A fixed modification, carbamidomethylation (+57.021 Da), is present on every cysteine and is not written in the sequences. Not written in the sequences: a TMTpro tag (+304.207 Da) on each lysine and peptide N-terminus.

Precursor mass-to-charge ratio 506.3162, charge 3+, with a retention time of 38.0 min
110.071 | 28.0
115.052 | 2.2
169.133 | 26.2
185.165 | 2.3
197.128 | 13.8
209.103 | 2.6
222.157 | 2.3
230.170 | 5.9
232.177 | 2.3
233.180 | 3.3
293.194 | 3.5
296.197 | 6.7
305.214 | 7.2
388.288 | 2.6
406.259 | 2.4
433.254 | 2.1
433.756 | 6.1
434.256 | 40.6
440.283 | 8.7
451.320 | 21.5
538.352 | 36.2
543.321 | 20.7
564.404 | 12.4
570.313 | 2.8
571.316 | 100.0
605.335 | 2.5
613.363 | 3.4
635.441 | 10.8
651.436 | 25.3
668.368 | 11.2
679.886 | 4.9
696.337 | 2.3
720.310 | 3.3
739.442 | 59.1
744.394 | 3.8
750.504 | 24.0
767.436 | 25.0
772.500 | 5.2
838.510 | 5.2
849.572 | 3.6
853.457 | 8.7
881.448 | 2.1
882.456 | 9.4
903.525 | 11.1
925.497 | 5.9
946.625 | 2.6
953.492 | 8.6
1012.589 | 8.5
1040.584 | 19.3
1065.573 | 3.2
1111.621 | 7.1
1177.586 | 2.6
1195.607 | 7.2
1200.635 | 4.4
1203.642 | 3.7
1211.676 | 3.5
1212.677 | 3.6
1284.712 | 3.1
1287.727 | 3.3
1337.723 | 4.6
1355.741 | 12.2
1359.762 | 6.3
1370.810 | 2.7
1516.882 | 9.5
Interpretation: EHPVVISK 99%
Chemical formula: C57[13C]14H119N13[15N]4O18 | Matched intensity: 66% | Cleavages seen: 7 of 7 | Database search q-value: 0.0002 | From protein: Multifunctional protein CAD (Cad, A0A8I5ZMM2) | Taxon: Rattus norvegicus | Observed mass: 1515.927 Da | Order taken from the database: none
Fragment assignments:
y1 +K 451.32
y2 +S 538.35
y3 +I 651.44
y4 +V 750.50
y5 +V 849.57
y6 +P 946.63
b1 +E 434.26
b2 +H 571.32
b3 +P 668.37
b4 +V 767.44
b5(2+) +V 433.76
a1 406.26
a2 543.32
a4 739.44
internal-PV-CO 169.13
internal-PV 197.13
internal-PVV 296.20
internal-HPVV 433.25
imm(H) 110.07
tag ion 305.21

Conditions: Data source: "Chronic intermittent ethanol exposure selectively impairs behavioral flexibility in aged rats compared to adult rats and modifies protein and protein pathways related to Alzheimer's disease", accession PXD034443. Species of origin: Rattus norvegicus. Conditions of this sample: material: hippocampus; time: aged (70 weeks old at start); tmt mix: ethanol gavage and water gavage rats; fraction: 4. Protein cleavage by trypsin. Which instrument? Q Exactive HF.